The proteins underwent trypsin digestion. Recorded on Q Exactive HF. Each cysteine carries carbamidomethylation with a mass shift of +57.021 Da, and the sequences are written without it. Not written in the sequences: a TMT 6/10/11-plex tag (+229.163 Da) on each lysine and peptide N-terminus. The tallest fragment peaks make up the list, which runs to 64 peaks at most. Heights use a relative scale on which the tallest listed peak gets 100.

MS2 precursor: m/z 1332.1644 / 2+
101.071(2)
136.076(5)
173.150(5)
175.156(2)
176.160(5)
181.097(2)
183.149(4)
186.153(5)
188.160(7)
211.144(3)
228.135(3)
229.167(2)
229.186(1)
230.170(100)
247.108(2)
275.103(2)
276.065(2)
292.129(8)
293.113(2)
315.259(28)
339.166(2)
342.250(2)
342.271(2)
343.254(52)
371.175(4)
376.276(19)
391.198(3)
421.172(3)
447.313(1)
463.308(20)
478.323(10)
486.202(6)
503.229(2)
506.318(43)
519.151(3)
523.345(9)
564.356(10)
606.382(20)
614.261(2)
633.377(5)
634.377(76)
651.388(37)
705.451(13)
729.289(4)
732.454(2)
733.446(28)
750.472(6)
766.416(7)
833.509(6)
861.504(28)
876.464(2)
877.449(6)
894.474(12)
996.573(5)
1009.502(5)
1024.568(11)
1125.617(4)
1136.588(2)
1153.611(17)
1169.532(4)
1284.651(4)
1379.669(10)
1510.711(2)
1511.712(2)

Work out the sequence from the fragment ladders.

A neutral mass of 2662.314 Da follows from the precursor at m/z 1332.1644 with charge 2+.

y-ion ladder, read starting at the C-terminus, from H2O plus a proton (19.018):
y1 376.276: +357.258 = K(+229.16)
y2 463.308: +87.032 = S
y3 564.356: +101.048 = T
y4 651.388: +87.032 = S
y5 766.416: +115.028 = D
y6 894.474: +128.058 = Q
y7 1009.502: +115.028 = D
y8 1169.532: +160.030 = C(+57.02)
y10 1379.669: +210.137 = a gap consistent with L/I + P
y11 1510.711: +131.042 = M
Gap from the last y ion to MH+: 1152.61 = unidentified residues

b-ion ladder, read starting at the N-terminus, from a single proton (1.007):
b1 343.254: +342.247 = L/I with the terminal +229.16
b2 506.318: +163.064 = Y
b3 634.377: +128.059 = Q
b4 733.446: +99.069 = V
b5 861.504: +128.058 = Q
b6 1024.568: +163.064 = Y
b7 1153.611: +129.043 = E
b8 1284.651: +131.040 = M

The steps fix LYQVQYEM{210.137}CDQDSTSK, where a mass stands for residues that they leave open. Read L as L or I.

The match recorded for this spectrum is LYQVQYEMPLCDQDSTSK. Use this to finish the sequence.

210.137 = PL (calculated 210.137)
Peptide mass: 2662.302 Da (calculated).

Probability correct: 0.99
Fragment matches:
101.071 → imm Q
136.076 → imm Y
183.149 → internal PL-28
211.144 → internal PL
228.135 → internal QV
230.170 → tag ion
275.103 → internal YE-18
276.065 → internal CD
292.129 → internal YQ
293.113 → internal YE
315.259 → a1
343.254 → b1
371.175 → internal PLC
376.276 → y1
391.198 → internal YQV
421.172 → internal QYE
463.308 → y2
478.323 → a2
486.202 → internal PLCD
506.318 → b2
519.151 → internal CDQD
564.356 → y3
606.382 → a3
614.261 → internal PLCDQ
633.377 → y4-18
634.377 → b3
651.388 → y4
705.451 → a4
729.289 → internal PLCDQD
733.446 → b4
766.416 → y5
833.509 → a5
861.504 → b5
876.464 → y6-18
877.449 → y6-17
894.474 → y6
996.573 → a6
1009.502 → y7
1024.568 → b6
1125.617 → a7
1136.588 → b7-17
1153.611 → b7
1169.532 → y8
1284.651 → b8
1379.669 → y10
1510.711 → y11
1511.712 → y11 13C